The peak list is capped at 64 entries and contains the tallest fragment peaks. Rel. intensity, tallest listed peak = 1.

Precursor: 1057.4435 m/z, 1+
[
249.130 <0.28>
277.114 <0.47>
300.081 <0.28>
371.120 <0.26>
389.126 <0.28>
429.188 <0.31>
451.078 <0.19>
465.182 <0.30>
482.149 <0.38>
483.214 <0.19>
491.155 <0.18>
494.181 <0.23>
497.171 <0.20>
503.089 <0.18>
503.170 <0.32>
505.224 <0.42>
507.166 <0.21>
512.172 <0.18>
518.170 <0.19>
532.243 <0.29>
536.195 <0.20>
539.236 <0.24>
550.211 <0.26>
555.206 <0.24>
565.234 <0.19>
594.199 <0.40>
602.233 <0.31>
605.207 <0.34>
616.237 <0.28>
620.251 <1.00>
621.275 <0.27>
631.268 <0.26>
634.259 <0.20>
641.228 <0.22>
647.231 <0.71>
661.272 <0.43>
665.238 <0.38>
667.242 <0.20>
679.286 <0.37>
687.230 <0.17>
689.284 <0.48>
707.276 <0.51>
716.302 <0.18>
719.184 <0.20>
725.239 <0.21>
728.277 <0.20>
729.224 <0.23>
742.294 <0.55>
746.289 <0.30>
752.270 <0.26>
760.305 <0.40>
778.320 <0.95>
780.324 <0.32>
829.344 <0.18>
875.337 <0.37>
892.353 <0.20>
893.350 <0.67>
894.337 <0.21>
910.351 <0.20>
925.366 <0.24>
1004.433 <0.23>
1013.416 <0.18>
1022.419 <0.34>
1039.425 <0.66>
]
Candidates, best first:
1) FEIDDSANF: 99%
Modifications: none; Monoisotopic mass: 1056.4400 Da; Precursor error: -3.6 ppm; Explained intensity: 37%; Bond coverage: 7 of 8; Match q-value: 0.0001; From protein: ER membrane protein complex subunit 10 (EMC10, Q5UCC4); Residues: 60-68; Organism: Homo sapiens
Ions assigned:
[
249.130 <0.28> [none]
277.114 <0.47> [b2+]
300.081 <0.28> [none]
371.120 <0.26> [none]
389.126 <0.28> [internal DDSA]
429.188 <0.31> [none]
451.078 <0.19> [none]
465.182 <0.30> [none]
482.149 <0.38> [none]
483.214 <0.19> [none]
491.155 <0.18> [none]
494.181 <0.23> [none]
497.171 <0.20> [none]
503.089 <0.18> [none]
503.170 <0.32> [none]
505.224 <0.42> [b4+]
507.166 <0.21> [none]
512.172 <0.18> [none]
518.170 <0.19> [none]
532.243 <0.29> [none]
536.195 <0.20> [y5-NH3+]
539.236 <0.24> [none]
550.211 <0.26> [none]
555.206 <0.24> [none]
565.234 <0.19> [none]
594.199 <0.40> [none]
602.233 <0.31> [b5-H2O+]
605.207 <0.34> [none]
616.237 <0.28> [none]
620.251 <1.00> [b5+]
621.275 <0.27> [none]
631.268 <0.26> [none]
634.259 <0.20> [none]
641.228 <0.22> [none]
647.231 <0.71> [none]
661.272 <0.43> [none]
665.238 <0.38> [none]
667.242 <0.20> [none]
679.286 <0.37> [a6+]
687.230 <0.17> [none]
689.284 <0.48> [b6-H2O+]
707.276 <0.51> [b6+]
716.302 <0.18> [none]
719.184 <0.20> [none]
725.239 <0.21> [none]
728.277 <0.20> [none]
729.224 <0.23> [none]
742.294 <0.55> [none]
746.289 <0.30> [none]
752.270 <0.26> [none]
760.305 <0.40> [b7-H2O+]
778.320 <0.95> [b7+]
780.324 <0.32> [none]
829.344 <0.18> [none]
875.337 <0.37> [b8-NH3+]
892.353 <0.20> [b8+]
893.350 <0.67> [y8-NH3+]
894.337 <0.21> [none]
910.351 <0.20> [y8+]
925.366 <0.24> [none]
1004.433 <0.23> [none]
1013.416 <0.18> [none]
1022.419 <0.34> [none]
1039.425 <0.66> [precursor-H2O+]
]

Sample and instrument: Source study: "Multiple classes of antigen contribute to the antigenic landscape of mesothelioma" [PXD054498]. The sample was prepared from Homo sapiens. Conditions of this sample: material: pleural effusion cells; clinical group: epithelioid malignant pleural mesothelioma; extract: HLA class I peptides (W6/32 immunoprecipitation). Data were acquired on peptides that had not been treated with a protease. Instrument = Bruker Daltonics timsTOF series.